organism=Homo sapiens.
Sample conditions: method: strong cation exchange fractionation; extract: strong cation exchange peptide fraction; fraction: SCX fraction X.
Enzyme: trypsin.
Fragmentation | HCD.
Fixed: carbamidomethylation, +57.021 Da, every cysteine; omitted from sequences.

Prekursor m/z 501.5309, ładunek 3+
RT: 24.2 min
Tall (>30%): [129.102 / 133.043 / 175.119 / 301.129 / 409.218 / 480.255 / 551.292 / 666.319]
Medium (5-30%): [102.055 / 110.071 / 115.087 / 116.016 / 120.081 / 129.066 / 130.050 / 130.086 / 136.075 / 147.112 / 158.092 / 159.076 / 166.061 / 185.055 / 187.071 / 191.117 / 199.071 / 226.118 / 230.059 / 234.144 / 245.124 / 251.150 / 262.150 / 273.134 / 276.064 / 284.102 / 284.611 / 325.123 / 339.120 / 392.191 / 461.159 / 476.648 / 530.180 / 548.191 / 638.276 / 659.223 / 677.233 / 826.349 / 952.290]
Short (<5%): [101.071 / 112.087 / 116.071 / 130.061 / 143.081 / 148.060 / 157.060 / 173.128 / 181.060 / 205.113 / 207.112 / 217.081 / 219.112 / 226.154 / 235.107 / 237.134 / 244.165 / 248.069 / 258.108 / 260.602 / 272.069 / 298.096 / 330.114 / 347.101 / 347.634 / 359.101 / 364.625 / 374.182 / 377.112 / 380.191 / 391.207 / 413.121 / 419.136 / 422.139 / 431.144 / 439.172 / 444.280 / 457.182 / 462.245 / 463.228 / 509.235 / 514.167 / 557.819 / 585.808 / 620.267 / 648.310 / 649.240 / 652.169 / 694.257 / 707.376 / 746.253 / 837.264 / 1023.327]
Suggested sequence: YHCSECDAAFSR (confidence 0.99)
Precursor mass error: -0.4 ppm; Bond coverage: 10 of 11; Protein: Zinc finger protein 521 (ZNF521, Q96K83); Protein's organism: Homo sapiens; Observed mass: 1501.571 Da; Residues the ladder does not order: Y1-H2
Ion assignments: {"immonium E": 102.055, "immonium H": 110.071, "immonium R-NH3": 112.087, "internal-AA-CO": 115.087, "immonium F": 120.081, "immonium C(cam)": 133.043, "immonium Y": 136.075, "internal-AA": 143.081, "y1-NH3": 158.092, "internal-DA-CO": 159.076, "y1": 175.119, "internal-DA": 187.071, "internal-AF-CO": 191.117, "internal-SE-H2O": 199.071, "y3²⁺": 205.113, "internal-FS-CO": 207.112, "internal-SE": 217.081, "internal-AF": 219.112, "internal-CS-H2O": 230.059, "internal-FS": 235.107, "y2-NH3": 245.124, "internal-CS": 248.069, "internal-DAA": 258.108, "y2": 262.150, "a2": 273.134, "internal-CD": 276.064, "internal-HC": 298.096, "b2": 301.129, "b5-H2O²⁺": 330.114, "b5²⁺": 339.120, "internal-CDA": 347.101, "internal-CSE-H2O": 359.101, "internal-CSE": 377.112, "y3-H2O": 391.207, "y3-NH3": 392.191, "y3": 409.218, "b6²⁺": 419.136, "b3": 461.159, "y4-H2O": 462.245, "y4-NH3": 463.228, "b7²⁺": 476.648, "y4": 480.255, "internal-HCSE": 514.167, "b4-H2O": 530.180, "b4": 548.191, "y5": 551.292, "y6-H2O": 648.310, "a5": 649.240, "b5-H2O": 659.223, "y6": 666.319, "b5": 677.233, "y7": 826.349, "b6": 837.264, "b7": 952.290, "b8": 1023.327}